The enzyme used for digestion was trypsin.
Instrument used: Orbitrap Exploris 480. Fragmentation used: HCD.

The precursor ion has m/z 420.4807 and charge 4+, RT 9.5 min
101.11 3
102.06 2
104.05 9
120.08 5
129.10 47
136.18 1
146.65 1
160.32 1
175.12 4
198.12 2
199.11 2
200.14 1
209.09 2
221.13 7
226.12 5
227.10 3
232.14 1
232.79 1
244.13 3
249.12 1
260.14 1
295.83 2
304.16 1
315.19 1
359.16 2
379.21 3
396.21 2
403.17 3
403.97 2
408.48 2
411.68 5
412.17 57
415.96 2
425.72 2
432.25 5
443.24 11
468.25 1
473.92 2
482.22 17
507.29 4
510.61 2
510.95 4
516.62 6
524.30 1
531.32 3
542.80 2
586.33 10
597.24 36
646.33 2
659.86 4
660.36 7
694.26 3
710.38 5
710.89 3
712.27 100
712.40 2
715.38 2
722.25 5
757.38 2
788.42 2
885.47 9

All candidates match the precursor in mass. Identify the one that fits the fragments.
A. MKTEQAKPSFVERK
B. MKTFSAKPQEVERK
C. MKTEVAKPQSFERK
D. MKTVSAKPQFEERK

The answer is MKTFSAKPQEVERK, option B. b and y ions with a match: 7 for A, 15 for B, 10 for C and 6 for D.

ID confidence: confident, 99%
Assigned peaks:
imm. K 101.11
imm. E 102.06
imm. M 104.05
imm. F 120.08
y1-18 129.10
b2 260.14
y7^3+ 295.83
y3 432.25
y7^2+ 443.24
y12^3+ 473.92
y8^2+ 507.29
y13^3+ 516.62
y4 531.32
y9^2+ 542.80
y10^2+ 586.33
y11^2+ 659.86
y5 660.36
y12^2+ 710.38
y6 788.42
y7 885.47
Probable second peptide in the scan: KDDCFGR, 2+, precursor 420.69. Ions: y1 175.12, y2 232.14, b2 244.13, b3 359.16, y3 379.21, y4 482.22, y5 597.24, y6 712.27